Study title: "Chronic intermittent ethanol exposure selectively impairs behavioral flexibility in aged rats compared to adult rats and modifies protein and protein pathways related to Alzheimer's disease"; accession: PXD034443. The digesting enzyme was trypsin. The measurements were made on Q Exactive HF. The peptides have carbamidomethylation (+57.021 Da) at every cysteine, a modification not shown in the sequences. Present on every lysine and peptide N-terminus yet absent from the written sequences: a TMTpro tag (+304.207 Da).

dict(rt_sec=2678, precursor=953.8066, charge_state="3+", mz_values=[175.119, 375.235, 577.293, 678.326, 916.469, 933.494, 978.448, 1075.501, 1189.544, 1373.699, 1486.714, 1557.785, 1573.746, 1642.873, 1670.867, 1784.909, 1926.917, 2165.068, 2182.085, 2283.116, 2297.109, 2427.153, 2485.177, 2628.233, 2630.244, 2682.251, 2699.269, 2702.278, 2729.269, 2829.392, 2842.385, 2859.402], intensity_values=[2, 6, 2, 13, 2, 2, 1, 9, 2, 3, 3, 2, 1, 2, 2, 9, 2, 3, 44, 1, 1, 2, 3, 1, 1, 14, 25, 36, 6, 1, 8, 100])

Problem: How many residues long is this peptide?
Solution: Number of residues: 24.

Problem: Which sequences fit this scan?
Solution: EEDVRPNAASPSLNPGSQESDLSR - 99%

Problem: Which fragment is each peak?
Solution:
y1	175.12
y3	375.24
y5	577.29
y9	978.45
y10	1075.50
y11	1189.54
y14	1486.71
y15	1573.75
y19	1926.92
y21	2182.09
y22	2297.11
b3	678.33
b5	933.49
b10	1373.70
b12	1557.79
b13	1670.87
b14	1784.91
b19	2283.12
b21	2485.18
y21-NH3	2165.07
b5-NH3	916.47
a13	1642.87
p	2859.40

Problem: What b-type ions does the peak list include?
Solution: b3, b5, b10, b12, b13, b14, b19 and b21.

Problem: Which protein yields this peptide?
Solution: Rho GTPase-activating protein 27 (Arhgap27, Q6TLK4), residues 623 to 646.